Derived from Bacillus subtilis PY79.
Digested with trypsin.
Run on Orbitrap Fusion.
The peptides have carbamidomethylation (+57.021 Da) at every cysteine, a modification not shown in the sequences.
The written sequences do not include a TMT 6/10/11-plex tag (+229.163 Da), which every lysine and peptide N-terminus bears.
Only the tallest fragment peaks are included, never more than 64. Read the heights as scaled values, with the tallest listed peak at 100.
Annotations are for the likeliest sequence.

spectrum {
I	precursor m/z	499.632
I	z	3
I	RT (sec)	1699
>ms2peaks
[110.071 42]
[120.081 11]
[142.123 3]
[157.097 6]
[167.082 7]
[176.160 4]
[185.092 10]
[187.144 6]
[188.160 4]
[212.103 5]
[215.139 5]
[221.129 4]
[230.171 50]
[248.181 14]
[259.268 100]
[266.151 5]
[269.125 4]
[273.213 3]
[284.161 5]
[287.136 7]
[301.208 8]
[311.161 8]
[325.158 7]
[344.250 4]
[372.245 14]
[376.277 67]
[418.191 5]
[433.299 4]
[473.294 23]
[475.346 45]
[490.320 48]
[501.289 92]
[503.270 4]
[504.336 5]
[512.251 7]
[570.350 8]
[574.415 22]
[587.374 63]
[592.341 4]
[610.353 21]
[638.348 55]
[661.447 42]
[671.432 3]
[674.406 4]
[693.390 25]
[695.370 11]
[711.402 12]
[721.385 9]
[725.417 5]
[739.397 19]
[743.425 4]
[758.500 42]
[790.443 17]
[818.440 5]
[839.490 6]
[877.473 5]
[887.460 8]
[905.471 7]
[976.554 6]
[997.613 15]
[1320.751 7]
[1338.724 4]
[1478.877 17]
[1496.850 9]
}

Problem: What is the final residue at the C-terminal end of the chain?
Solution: Lysine (K)

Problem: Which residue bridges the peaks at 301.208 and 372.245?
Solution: With a residue mass of 71.037, alanine (A) matches the gap of 71.037.

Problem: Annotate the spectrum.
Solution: y1 376.28, y2 475.35, y3 574.42, y4 661.45, y5 758.50, b1 301.21, b2 372.25, b3 501.29, b4 638.35, b5 739.40, b5-H2O 721.39, b6-H2O 818.44, b7-H2O 905.47, a1 273.21, a2 344.25, a3 473.29, a4 610.35, a5 711.40, internal PS-CO 157.10, internal PS-H2O 167.08, internal PS 185.09, internal PSV-H2O 266.15, internal PSV 284.16, imm(H) 110.07, tag ion 230.17

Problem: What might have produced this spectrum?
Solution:
1. AAEHTPSVVK, firm, 99%

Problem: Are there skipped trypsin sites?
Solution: No missed sites.